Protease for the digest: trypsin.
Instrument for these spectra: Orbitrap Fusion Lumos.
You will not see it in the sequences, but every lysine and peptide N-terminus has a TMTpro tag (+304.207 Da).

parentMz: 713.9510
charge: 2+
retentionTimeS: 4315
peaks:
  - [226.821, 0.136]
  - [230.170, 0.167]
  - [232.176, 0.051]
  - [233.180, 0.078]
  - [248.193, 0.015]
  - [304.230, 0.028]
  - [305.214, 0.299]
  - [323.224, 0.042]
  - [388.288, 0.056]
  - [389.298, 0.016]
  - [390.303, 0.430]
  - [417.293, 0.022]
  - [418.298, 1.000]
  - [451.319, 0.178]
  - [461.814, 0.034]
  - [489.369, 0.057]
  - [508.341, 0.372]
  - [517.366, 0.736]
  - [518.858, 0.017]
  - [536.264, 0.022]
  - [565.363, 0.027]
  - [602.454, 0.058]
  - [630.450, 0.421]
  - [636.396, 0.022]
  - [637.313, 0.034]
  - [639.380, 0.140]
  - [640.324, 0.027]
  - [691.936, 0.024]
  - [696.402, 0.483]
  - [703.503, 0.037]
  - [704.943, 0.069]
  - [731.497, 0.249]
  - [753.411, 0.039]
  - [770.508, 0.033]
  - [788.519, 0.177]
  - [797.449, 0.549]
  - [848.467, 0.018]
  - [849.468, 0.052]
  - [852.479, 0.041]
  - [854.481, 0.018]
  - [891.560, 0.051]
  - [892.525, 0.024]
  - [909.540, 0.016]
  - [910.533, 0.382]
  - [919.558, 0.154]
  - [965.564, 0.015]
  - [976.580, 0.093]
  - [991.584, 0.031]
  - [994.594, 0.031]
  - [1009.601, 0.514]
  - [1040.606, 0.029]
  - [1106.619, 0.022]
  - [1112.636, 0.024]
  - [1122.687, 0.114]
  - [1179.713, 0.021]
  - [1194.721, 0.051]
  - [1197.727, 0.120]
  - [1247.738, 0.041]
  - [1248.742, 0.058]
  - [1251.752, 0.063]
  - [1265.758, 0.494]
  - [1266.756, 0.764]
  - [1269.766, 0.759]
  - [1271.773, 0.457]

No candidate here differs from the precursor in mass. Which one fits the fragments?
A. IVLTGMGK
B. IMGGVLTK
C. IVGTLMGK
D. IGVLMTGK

Answer: A
Matched b and y ions stand at 14 for A, 4 for B, 10 for C and 6 for D.

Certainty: confident, 99%
Assignments: {"y1": 451.319, "y2": 508.341, "y3": 639.380, "y4": 696.402, "y5": 797.449, "y6": 910.533, "y7": 1009.601, "b1": 418.298, "b2": 517.366, "b3": 630.450, "b4": 731.497, "b5": 788.519, "b6": 919.558, "b7": 976.580, "y6-H2O": 892.525, "y7-H2O": 991.584, "b5-H2O": 770.508, "a1": 390.303, "a2": 489.369, "a3": 602.454, "a4": 703.503, "a6": 891.560, "prec-H2O++": 704.943, "tag ion": 305.214}